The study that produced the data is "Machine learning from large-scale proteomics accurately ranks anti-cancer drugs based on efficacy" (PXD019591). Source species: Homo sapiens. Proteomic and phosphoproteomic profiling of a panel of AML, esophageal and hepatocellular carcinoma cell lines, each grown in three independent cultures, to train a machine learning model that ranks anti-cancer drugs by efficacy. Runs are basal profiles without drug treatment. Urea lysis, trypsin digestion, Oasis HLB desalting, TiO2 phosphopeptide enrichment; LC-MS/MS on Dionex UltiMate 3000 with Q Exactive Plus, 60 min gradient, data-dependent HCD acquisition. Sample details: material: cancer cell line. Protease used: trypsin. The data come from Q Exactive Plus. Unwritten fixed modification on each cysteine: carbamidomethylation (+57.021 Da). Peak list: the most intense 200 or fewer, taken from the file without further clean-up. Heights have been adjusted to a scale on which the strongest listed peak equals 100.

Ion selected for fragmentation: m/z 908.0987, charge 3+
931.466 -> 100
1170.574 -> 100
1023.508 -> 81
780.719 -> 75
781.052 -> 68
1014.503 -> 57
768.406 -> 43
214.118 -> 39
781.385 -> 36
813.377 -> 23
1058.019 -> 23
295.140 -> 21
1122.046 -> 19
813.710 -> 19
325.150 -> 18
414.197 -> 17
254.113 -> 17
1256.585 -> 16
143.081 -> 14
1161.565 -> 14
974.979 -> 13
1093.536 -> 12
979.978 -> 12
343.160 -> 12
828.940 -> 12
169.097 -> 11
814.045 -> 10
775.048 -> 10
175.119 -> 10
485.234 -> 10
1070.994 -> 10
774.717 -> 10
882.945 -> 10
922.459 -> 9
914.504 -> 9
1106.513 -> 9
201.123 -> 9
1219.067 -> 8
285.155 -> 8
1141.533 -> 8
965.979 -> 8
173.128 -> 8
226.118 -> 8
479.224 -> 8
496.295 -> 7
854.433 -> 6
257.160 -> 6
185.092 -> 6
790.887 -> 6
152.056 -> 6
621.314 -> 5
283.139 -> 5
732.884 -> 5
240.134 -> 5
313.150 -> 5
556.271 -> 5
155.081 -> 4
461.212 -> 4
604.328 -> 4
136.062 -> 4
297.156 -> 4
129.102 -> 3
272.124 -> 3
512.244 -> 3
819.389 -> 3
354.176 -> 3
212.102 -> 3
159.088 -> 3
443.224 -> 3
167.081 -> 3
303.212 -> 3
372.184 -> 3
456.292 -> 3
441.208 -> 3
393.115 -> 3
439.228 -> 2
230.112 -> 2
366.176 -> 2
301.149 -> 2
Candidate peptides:
1. AAAAPGAS(ph)PSPGGDAAWSEAGPGPRPLAR (0.80)
2. AAAAPGASPS(ph)PGGDAAWSEAGPGPRPLAR (0.20)
Positional isomers that this scan does not fully resolve.
Observed mass: 2721.274 Da
Assigned peaks for the leading candidate: b2 at 143.081 | PG internal at 155.081 | PS-18 internal at 167.081 | AP internal at 169.097 | y1 at 175.119 | PS internal at 185.092 | PGG internal at 212.102 | b3 at 214.118 | APG internal at 226.118 | AAP internal at 240.134 | a4 at 257.160 | AGPG internal at 283.139 | b4 at 285.155 | AAPG internal at 297.156 | PGAS(ph) internal at 393.115 | b6 at 439.228 | y4 at 456.292 | y10(2+) at 496.295 | y12(2+) at 604.328 | y14(2+) at 732.884 | y15(2+) at 768.406 | y17(2+) at 854.433 | y18(2+) at 882.945 | y19-18(2+) at 922.459 | y19(2+) at 931.466 | y20-18(2+) at 965.979 | y20(2+) at 974.979 | y21-18(2+) at 1014.503 | y21(2+) at 1023.508 | y22-98(2+) at 1058.019 | y23-98(2+) at 1093.536 | y24-98(2+) at 1122.046 | y25-98(2+) at 1170.574